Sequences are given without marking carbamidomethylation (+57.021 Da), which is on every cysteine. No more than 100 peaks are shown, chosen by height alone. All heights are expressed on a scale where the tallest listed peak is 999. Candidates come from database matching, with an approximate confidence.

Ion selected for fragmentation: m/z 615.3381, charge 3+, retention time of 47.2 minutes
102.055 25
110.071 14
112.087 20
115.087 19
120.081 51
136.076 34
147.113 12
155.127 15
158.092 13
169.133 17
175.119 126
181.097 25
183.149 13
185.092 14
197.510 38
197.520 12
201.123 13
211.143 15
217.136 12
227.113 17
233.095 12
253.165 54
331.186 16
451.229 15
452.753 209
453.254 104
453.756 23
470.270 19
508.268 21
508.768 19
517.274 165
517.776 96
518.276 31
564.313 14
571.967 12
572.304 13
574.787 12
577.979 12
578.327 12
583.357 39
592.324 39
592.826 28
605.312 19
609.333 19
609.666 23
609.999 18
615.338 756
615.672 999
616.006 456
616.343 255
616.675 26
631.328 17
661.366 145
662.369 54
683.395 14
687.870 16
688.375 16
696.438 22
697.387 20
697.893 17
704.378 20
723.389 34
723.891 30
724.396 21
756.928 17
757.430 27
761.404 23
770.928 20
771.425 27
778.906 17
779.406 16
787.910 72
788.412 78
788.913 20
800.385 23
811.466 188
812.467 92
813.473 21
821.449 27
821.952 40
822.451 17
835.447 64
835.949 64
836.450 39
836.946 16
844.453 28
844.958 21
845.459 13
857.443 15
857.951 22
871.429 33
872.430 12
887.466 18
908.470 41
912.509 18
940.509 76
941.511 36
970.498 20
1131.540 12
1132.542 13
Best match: LREALLDESRPLFER - 0.99
PTMs: none; Molecular formula: C81H134N24O25; Calculated monoisotopic mass: 1842.9952 Da; Precursor mass error: -1.5 ppm; Intensity explained: 87%; Cleavages seen: 12 of 14; Source protein: Deoxyhypusine hydroxylase (DOHH, Q9BU89); Protein's organism: Homo sapiens; Observed mass: 1842.992 Da
Matched peaks: 102.055 is Imm-E, 112.087 is Imm-R-NH3, 120.081 is Imm-F, 158.092 is y1-NH3, 175.119 is y1, 183.149 is internal PL-CO, 211.143 is internal PL, 253.165 is b2-NH3, 331.186 is y5(2+), 451.229 is y3, 452.753 is y7(2+), 453.254 is y7(2+) isotope, 453.756 is y7(2+) 2nd isotope, 470.270 is b4, 508.268 is y8-H2O(2+), 508.768 is y8-H2O(2+) isotope, 517.274 is y8(2+), 517.776 is y8(2+) isotope, 518.276 is y8(2+) 2nd isotope, 564.313 is y4, 574.787 is y9(2+), 583.357 is b5, 592.324 is b10(2+), 592.826 is b10(2+) isotope, 609.333 is precursor-H2O(3+), 609.666 is precursor-H2O(3+) isotope, 609.999 is precursor-H2O(3+) 2nd isotope, 615.338 is precursor(3+), 615.672 is precursor(3+) isotope, 616.006 is precursor(3+) 2nd isotope, 616.343 is precursor(3+) 3rd isotope, 631.328 is y10(2+), 661.366 is y5, 662.369 is y5 isotope, 687.870 is y11(2+), 688.375 is y11(2+) isotope, 696.438 is b6, 697.387 is b12(2+), 697.893 is b12(2+) isotope, 723.389 is y12(2+), 723.891 is y12(2+) isotope, 724.396 is y12(2+) 2nd isotope, 770.928 is b13(2+), 771.425 is b13(2+) isotope, 778.906 is y13-H2O(2+), 779.406 is y13-H2O(2+) isotope, 787.910 is y13(2+), 788.412 is y13(2+) isotope, 788.913 is y13(2+) 2nd isotope, 811.466 is b7, 812.467 is b7 isotope, 813.473 is b7 2nd isotope, 835.447 is b14(2+), 835.949 is b14(2+) isotope, 836.450 is b14(2+) 2nd isotope, 836.946 is b14(2+) 3rd isotope, 857.443 is y14-NH3(2+), 857.951 is y14-NH3(2+) isotope, 887.466 is y7-NH3, 912.509 is a8, 940.509 is b8, 941.511 is b8 isotope, 1131.540 is y9-NH3, 1132.542 is y9-NH3 isotope

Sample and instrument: Sample organism: Homo sapiens. The sample: strain: HEK293; material: cells; extract: total proteome; method: SILAC labelling; fraction: 07. Protein digestion was performed with trypsin. How were the ions fragmented? By HCD.